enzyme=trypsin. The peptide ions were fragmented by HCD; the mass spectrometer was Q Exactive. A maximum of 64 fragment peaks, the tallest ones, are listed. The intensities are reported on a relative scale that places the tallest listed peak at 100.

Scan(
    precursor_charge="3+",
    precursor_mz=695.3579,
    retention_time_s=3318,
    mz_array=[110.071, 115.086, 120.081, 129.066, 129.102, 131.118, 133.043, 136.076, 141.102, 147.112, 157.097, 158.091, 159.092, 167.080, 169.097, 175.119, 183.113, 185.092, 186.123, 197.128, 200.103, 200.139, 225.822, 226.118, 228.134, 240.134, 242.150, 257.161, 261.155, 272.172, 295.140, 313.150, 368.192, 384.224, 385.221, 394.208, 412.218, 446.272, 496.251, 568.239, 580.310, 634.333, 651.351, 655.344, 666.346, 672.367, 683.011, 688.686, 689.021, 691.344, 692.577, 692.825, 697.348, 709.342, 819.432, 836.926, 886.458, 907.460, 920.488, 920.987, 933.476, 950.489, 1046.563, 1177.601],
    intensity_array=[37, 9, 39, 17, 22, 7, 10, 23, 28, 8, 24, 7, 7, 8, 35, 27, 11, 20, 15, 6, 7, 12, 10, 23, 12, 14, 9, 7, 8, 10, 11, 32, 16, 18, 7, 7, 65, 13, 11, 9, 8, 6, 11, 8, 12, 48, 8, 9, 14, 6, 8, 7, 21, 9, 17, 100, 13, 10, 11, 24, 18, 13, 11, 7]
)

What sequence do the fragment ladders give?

Precursor neutral mass is 2083.052 Da (m/z 695.3579, charge state 3+).

Reading the y ions from the C-terminus, with water plus a proton (19.018) as the start:
y1 147.112: +128.094 = K
y2 261.155: +114.043 = N
y3 446.272: +185.117 = K(+57.02)
y5 672.367: +226.095 = a gap that may be E + P (this step gives no order)
y6 819.432: +147.065 = F
y7 933.476: +114.044 = N
y8 1046.563: +113.087 = L/I
y9 1177.601: +131.038 = M
What is left from the last y ion to MH+: 906.46 = a gap that this step does not resolve

The b ions, taken from the N-terminus, build up from a proton (1.007):
b2 185.092: +184.085 = a gap that may be P + S (this step gives no order)
b3 313.150: +128.058 = Q
b4 412.218: +99.068 = V
b6 580.310: +168.092 = a gap that may be A + P (this step gives no order)
b7 651.351: +71.041 = A
b9 907.460: +256.109 = a gap consistent with Q + Q

These steps get as far as {184.085}QV{168.092}A{256.109}MLNF{226.095}K[Carbamidomethyl]NK, leaving the gaps open. Read L as L or I.

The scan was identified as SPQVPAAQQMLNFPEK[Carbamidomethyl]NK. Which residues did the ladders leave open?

SP weighs 184.085, for the gap of 184.085.
PA weighs 168.090, for the gap of 168.092.
QQ weighs 256.117, for the gap of 256.109.
PE weighs 226.095, for the gap of 226.095.
The peptide's calculated mass is 2083.052 Da.

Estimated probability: 90%
Interpreted peaks: immonium F at 120.081, y1-H2O+ at 129.102, int PA-CO at 141.102, y1+ at 147.112, a2+ at 157.097, b2-H2O+ at 167.080, int PA at 169.097, b2+ at 185.092, int VP at 197.128, int AQ at 200.103, int QV-CO at 200.139, int PQ at 226.118, int QV at 228.134, int PAA at 240.134, y2+ at 261.155, b3-H2O+ at 295.140, b3+ at 313.150, int PAAQ at 368.192, a4+ at 384.224, b4-H2O+ at 394.208, b4+ at 412.218, y3+ at 446.272, int PAAQQ at 496.251, b6+ at 580.310, b7+ at 651.351, y5-NH3+ at 655.344, y17+++ at 666.346, y5+ at 672.367, y6+ at 819.432, y14++ at 836.926, y15++ at 886.458, b9+ at 907.460, y7+ at 933.476, y16++ at 950.489, y8+ at 1046.563, y9+ at 1177.601